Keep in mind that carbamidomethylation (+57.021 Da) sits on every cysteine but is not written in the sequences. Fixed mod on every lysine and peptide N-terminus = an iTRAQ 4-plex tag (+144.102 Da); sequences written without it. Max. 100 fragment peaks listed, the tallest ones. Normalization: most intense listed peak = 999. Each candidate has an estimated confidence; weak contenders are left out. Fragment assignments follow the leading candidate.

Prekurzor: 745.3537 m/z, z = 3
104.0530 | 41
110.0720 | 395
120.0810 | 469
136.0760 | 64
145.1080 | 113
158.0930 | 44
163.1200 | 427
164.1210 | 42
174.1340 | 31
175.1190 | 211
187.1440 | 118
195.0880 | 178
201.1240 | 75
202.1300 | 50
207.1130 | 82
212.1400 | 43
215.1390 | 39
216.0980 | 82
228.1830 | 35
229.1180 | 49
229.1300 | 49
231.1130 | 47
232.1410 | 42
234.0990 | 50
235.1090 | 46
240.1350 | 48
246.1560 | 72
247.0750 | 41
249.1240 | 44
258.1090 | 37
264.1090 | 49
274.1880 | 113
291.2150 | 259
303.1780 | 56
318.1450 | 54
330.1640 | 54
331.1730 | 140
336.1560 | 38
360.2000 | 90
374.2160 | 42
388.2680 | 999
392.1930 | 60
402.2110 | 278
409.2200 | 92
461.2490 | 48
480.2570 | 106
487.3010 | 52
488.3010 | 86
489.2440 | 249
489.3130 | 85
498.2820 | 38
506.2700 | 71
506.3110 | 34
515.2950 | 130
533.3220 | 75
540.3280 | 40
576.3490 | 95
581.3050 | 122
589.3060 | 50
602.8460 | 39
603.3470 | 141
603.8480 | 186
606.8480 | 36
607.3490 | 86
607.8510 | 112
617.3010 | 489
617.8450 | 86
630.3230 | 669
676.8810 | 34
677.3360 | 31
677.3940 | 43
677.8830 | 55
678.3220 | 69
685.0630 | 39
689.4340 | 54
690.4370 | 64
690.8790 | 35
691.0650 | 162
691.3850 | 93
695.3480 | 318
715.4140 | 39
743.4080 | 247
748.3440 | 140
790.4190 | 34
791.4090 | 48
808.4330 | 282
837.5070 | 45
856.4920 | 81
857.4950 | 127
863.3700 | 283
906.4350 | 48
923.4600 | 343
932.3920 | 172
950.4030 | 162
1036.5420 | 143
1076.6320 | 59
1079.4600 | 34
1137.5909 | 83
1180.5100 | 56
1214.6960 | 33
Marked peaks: 175.1190 (y1 +R) | 246.1560 (y2 +A) | 409.2200 (y3 +Y) | 480.2570 (y4 +A) | 581.3050 (y5 +T) | 695.3480 (y6 +N) | 808.4330 (y7 +I) | 923.4600 (y8 +D) | 1036.5420 (y9 +L) | 1137.5909 (y10 +T) | 232.1410 (b1 +S) | 360.2000 (b2 +Q) | 489.2440 (b3 +E) | 617.3010 (b4 +Q) | 748.3440 (b5 +M) | 863.3700 (b6 +D) | 950.4030 (b7 +S) | 158.0930 (y1-NH3) | 229.1300 (y2-NH3) | 392.1930 (y3-NH3) | 677.3360 (y6-H2O) | 678.3220 (y6-NH3) | 790.4190 (y7-H2O) | 791.4090 (y7-NH3) | 906.4350 (y8-NH3) | 932.3920 (b7-H2O) | 1079.4600 (b8-H2O) | 1180.5100 (b9-H2O) | 461.2490 (a3) | 589.3060 (a4) | 318.1450 (SFT-H2O internal) | 330.1640 (TLD internal) | 336.1560 (SFT internal) | 104.0530 (imm(M)) | 120.0810 (imm(F)) | 136.0760 (imm(Y)) | 145.1080 (intact tag)
Interpretation: SQEQMDSFTLDINTAYAR, 0.99
Modifications: only the fixed ones | Chemical formula: C92[13C]3H148N25[15N]O34S | Precursor mass error: -2.2 ppm | Matched intensity: 40% | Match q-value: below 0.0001 | Observed mass: 2233.039 Da

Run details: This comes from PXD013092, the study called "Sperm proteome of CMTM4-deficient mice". The sample analysed here came from Mus musculus. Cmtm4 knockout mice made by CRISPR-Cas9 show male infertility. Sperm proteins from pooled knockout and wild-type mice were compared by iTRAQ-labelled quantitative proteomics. Recorded for this sample: material: sperm; itraq mix: Cmtm4 knockout and wild type. The protein sample was treated with trypsin for digestion. Measurements were performed with Q Exactive as the instrument.